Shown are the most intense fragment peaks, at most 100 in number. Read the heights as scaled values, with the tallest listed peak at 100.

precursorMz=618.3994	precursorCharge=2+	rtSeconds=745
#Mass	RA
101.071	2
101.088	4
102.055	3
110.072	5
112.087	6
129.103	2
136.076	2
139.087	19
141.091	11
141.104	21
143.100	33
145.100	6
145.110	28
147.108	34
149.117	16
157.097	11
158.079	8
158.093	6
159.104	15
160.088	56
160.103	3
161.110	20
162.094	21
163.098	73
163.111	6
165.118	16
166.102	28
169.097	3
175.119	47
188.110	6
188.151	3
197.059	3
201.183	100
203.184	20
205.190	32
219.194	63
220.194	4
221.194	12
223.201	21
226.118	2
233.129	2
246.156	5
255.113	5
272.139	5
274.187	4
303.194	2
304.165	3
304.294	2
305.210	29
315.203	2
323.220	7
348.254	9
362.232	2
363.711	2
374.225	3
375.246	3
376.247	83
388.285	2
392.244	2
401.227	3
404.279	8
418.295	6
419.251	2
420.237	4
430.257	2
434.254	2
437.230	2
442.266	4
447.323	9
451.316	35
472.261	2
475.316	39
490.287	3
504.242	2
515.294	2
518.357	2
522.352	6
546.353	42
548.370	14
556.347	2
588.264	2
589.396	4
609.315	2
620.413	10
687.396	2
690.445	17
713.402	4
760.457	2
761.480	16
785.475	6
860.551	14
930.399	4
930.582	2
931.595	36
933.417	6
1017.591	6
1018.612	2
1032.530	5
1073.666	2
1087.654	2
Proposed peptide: (itraq8)-AVAAPAK(itraq8)
Conf.: 95%
Mods: an iTRAQ 8-plex tag on the N-terminus and an iTRAQ 8-plex tag on K7
Monoisotopic mass: 1234.7859 Da
Share of listed intensity explained: 24%
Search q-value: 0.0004
What each peak is: {"y1+": 451.32, "y2+": 522.35, "y4+": 690.45, "y5+": 761.48, "y6+": 860.55, "b1+": 376.25, "b2+": 475.32, "b3+": 546.35, "b6+": 785.48, "a1+": 348.25, "a2+": 447.32, "a3+": 518.36, "whole tag": 305.21}

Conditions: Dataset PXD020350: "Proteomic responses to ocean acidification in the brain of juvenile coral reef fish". The origin of the sample is Acanthochromis polyacanthus. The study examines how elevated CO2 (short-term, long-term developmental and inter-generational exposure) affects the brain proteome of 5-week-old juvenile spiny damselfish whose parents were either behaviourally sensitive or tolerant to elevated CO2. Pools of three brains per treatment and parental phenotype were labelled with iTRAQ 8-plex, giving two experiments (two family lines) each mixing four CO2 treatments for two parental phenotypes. Experimental condition: material: whole brain; time: juvenile, 5 weeks old; extract: protein, tryptic peptides, SCX fractionated; mixed channels: control and elevated CO2 (short-term, long-term, inter-generational) for sensitive and tolerant parental phenotypes. Proteins were cut into peptides with trypsin. Data acquired on Q Exactive HF.